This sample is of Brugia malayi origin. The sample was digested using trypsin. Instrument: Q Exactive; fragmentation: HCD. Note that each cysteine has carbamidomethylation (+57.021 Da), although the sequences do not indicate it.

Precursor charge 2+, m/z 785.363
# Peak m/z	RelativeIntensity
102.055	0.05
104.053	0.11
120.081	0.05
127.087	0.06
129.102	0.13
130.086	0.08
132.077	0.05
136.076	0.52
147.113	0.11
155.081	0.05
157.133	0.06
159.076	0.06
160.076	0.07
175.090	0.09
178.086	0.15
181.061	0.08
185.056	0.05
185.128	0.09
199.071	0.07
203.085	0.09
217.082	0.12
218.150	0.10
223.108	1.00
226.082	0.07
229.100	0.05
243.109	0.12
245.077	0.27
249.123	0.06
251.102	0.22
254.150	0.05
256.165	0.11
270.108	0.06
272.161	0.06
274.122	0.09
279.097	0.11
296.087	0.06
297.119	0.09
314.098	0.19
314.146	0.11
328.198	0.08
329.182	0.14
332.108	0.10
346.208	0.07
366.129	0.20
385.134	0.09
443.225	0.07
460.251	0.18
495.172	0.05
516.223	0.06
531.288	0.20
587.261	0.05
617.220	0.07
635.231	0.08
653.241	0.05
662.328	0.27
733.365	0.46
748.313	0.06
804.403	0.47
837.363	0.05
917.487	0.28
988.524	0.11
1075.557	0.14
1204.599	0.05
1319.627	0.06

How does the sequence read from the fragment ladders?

Taking the precursor at m/z 785.363 with its charge of 2+, we get a neutral mass of 1568.711 Da.

For the y series, read from the C-terminus and start from water plus a proton (19.018):
y1 147.113: +128.095 = K
y2 218.150: +71.037 = A
y3 346.208: +128.058 = Q
y4 460.251: +114.043 = N
y5 531.288: +71.037 = A
y6 662.328: +131.040 = M
y7 733.365: +71.037 = A
y8 804.403: +71.038 = A
y9 917.487: +113.084 = L/I
y10 988.524: +71.037 = A
y11 1075.557: +87.033 = S
y12 1204.599: +129.042 = E
y13 1319.627: +115.028 = D
What remains between the final y ion and the whole peptide (MH+)? 250.09 = perhaps S + Y (order unknown)

The b ladder begins at 1.007 (a proton) and is read from the N-terminus:
b2 251.102: +250.095 = perhaps S + Y (order unknown)
b3 366.129: +115.027 = D
b4 495.172: +129.043 = E
b6 653.241: +158.069 = perhaps A + S, or G + T (order unknown)
b8 837.363: +184.122 = perhaps A + L/I (order unknown)

Reading, N- to C-terminus: <250.095>DESALAAMANQAK (unresolved stretches are given as masses). L is written for L/I.

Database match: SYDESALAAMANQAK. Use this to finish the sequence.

Gap 250.095 -> SY (250.095)
The whole peptide comes to 1568.714 Da, against 1568.711 measured.

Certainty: 0.99
Labelled peaks: [(223.108, "a2"), (136.076, "imm Y"), (804.403, "y8"), (733.365, "y7"), (917.487, "y9"), (245.077, "internal DE"), (662.328, "y6"), (251.102, "b2"), (531.288, "y5"), (366.129, "b3"), (314.098, "internal DES-H2O"), (460.251, "y4"), (329.182, "y3-NH3"), (1075.557, "y11"), (129.102, "y1-H2O"), (243.109, "internal NQ"), (217.082, "internal ES"), (279.097, "internal YD"), (988.524, "y10"), (147.113, "y1"), (104.053, "imm M"), (314.146, "internal ANQ"), (256.165, "internal ALA"), (218.150, "y2"), (332.108, "internal DES"), (185.128, "internal AL"), (274.122, "internal AAM"), (203.085, "internal AM"), (175.090, "internal AM-CO"), (130.086, "y1-NH3"), (635.231, "b6-H2O"), (328.198, "y3-H2O"), (443.225, "y4-NH3"), (199.071, "internal ES-H2O"), (346.208, "y3"), (1319.627, "y13"), (159.076, "internal SA"), (157.133, "internal AL-CO"), (272.161, "internal SAL"), (748.313, "b7-H2O"), (495.172, "b4"), (653.241, "b6"), (1204.599, "y12"), (254.150, "internal SAL-H2O"), (837.363, "b8"), (102.055, "imm E")]